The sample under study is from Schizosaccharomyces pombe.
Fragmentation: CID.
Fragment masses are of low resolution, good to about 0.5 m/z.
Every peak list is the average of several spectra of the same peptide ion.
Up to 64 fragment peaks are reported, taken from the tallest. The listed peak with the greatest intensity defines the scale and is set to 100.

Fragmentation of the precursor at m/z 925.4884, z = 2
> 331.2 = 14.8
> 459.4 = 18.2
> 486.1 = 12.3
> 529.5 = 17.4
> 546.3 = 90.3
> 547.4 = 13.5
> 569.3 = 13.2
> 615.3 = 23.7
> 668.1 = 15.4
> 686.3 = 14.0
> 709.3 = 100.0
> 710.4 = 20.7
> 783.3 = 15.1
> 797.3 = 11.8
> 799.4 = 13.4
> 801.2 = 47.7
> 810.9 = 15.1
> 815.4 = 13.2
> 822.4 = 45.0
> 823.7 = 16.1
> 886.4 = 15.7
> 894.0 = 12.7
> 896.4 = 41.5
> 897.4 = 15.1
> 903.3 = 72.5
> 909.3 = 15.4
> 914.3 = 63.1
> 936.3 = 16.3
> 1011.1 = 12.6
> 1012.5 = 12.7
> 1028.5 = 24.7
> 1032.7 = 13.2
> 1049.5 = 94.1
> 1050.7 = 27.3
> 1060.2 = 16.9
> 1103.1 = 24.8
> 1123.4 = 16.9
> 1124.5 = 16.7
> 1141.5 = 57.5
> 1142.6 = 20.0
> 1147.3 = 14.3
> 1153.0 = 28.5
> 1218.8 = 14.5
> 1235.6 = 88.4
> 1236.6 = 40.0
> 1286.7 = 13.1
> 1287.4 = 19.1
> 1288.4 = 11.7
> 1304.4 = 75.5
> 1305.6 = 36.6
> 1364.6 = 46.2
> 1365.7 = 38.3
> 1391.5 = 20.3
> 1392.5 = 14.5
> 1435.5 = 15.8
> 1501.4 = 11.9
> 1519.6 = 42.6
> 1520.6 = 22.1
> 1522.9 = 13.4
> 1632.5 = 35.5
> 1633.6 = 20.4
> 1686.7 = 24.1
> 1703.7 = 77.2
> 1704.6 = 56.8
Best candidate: VLDSAEWLNLYSQLAK
Reliability: 99%
PTMs: none
Elemental formula: C85H132N20O26
Intensity explained: 78%
Bond coverage: 13 of 15
Fragment matches: y3 (331.2), y4 (459.4), b5 (486.1), y5 (546.3), y5 M+1 (547.4), b6 (615.3), y6 (709.3), y6 M+1 (710.4), b7-H2O (783.3), b7 (801.2), y7 (822.4), a8 (886.4), b8-H2O (896.4), b8-H2O M+1 (897.4), b8 (914.3), y8 (936.3), b9 (1028.5), y9 (1049.5), y9 M+1 (1050.7), b10-H2O (1123.4), b10 (1141.5), b10 M+1 (1142.6), y10 (1235.6), y10 M+1 (1236.6), b11-NH3 (1287.4), b11-NH3 M+1 (1288.4), b11 (1304.4), b11 M+1 (1305.6), y11 (1364.6), y11 M+1 (1365.7), b12 (1391.5), b12 M+1 (1392.5), y12 (1435.5), b13 (1519.6), b13 M+1 (1520.6), y13 (1522.9), b14 (1632.5), b14 M+1 (1633.6), b15-NH3 (1686.7), b15 (1703.7), b15 M+1 (1704.6)